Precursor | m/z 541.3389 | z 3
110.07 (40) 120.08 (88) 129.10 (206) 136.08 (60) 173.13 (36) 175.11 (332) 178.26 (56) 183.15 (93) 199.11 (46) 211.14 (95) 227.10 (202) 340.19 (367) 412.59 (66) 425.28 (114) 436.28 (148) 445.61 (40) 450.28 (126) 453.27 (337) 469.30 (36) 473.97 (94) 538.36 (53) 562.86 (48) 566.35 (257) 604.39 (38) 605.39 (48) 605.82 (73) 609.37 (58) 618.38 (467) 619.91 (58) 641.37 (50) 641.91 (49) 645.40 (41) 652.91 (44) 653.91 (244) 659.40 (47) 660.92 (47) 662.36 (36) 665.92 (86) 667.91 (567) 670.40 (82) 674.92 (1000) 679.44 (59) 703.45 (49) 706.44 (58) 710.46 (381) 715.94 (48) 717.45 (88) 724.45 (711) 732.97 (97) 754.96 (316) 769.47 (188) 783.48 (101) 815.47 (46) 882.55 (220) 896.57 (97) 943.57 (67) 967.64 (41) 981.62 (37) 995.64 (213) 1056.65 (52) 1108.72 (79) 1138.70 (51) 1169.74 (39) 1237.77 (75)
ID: IPEIIIKVRGTQVVG
Assignment confidence: 0.99
Modifications: none
Chemical formula: C74H132N20O20
Monoisotopic mass: 1620.9927 Da
Intensity explained: 49%
Bond coverage: 9 of 14
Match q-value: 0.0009
From protein: Coagulation factor XIII A chain (F13A1, P00488)
Location: 630-644
Precursor neutral mass: 1620.995 Da
Order not fixed by the main ion series: V8-Q12, V14-G15
Fragment ions:
m/z 175.11: y2
m/z 815.47: y8
m/z 943.57: y9
m/z 1056.65: y10
m/z 1169.74: y11
m/z 641.91: y12^2
m/z 706.44: y13^2
m/z 754.96: y14^2
m/z 211.14: b2
m/z 340.19: b3
m/z 453.27: b4
m/z 566.35: b5
m/z 679.44: b6
m/z 674.92: b12^2
m/z 724.45: b13^2
m/z 665.92: b12-H2O^2
m/z 715.94: b13-NH3^2
m/z 183.15: a2
m/z 425.28: a4
m/z 538.36: a5
m/z 199.11: PE-CO internal
m/z 227.10: PE internal
m/z 469.30: EIII internal

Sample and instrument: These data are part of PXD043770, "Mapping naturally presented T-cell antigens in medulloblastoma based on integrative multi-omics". Sample organism: Homo sapiens. Sample details: material: brain tumor tissue; clinical group: medulloblastoma; extract: HLA class II immunoprecipitation (Tü39 and L243). Peptides analyzed as is, no protease digest. Run on Orbitrap Fusion Lumos, fragmented with HCD.